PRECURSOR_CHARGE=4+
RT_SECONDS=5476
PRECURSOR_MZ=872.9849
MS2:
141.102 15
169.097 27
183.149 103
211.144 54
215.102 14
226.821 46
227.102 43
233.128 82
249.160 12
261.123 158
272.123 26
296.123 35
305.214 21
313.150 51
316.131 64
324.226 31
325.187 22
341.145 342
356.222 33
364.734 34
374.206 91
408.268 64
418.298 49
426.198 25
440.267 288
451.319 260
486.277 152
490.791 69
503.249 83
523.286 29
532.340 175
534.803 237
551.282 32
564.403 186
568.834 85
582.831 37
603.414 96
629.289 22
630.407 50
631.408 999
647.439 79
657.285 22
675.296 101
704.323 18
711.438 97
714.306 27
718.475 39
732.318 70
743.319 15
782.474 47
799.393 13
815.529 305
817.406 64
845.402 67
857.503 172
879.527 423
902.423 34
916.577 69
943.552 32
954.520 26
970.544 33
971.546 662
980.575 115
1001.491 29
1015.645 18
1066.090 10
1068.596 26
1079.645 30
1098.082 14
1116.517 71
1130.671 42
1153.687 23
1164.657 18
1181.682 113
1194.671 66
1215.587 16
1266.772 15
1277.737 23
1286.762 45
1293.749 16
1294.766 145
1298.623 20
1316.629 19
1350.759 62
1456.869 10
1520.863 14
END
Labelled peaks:
451.319 → y1+ +K(tmtpro)
564.403 → y2+ +L
711.438 → y3+ +M(ox)
356.222 → y3++
782.474 → y4+ +A
879.527 → y5+ +P
440.267 → y5++
980.575 → y6+ +T
490.791 → y6++
1079.645 → y7+ +V
1194.671 → y8+ +D
1293.749 → y9+ +V
1350.759 → y10+ +G
1520.863 → y12+ +GI
1098.082 → y18++
418.298 → b1+ +(tmtpro)-L
532.340 → b2+ +N
631.408 → b3+ +V
857.503 → b5+ +PE
971.546 → b6+ +N
1068.596 → b7+ +P
1181.682 → b8+ +I
1294.766 → b9+ +I
647.439 → y3-CH4SO+
324.226 → y3-CH4SO++
718.475 → y4-CH4SO+
815.529 → y5-CH4SO+
408.268 → y5-CH4SO++
916.577 → y6-CH4SO+
1015.645 → y7-CH4SO+
1130.671 → y8-CH4SO+
1286.762 → y10-CH4SO+
1456.869 → y12-CH4SO+
954.520 → b6-NH3+
1164.657 → b8-NH3+
1277.737 → b9-NH3+
603.414 → a3+
943.552 → a6+
1153.687 → a8+
1266.772 → a9+
141.102 → int PA-CO
169.097 → int PA
183.149 → int PI-CO
211.144 → int PI
215.102 → int VD
227.102 → int PE
233.128 → int PY-CO
261.123 → int PY
272.123 → int GVD
316.131 → int PAM(ox)
325.187 → int NPI
341.145 → int PEN
374.206 → int IPY
503.249 → int PYIE
551.282 → int PENPI
675.296 → int PYIEGD
305.214 → whole tag
Candidates, best first:
1) (tmtpro)-LNVPENPIIPYIEGDGIGVDVTPAM(ox)LK(tmtpro) | almost certain, 99%
Modified residues: a TMTpro tag on the N-terminus, oxidation on M25 and a TMTpro tag on K27; Elemental formula: C146[13C]14H260N32[15N]4O47S; Calculated mass: 3487.9133 Da; Error: -0.8 ppm; Share of listed intensity explained: 82%; Backbone bonds with an ion: 19 of 26; Order not shown by the fragments: P4-E5, P10-D15, G16-I17

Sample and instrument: Enzyme: trypsin. Instrument | Orbitrap Fusion Lumos.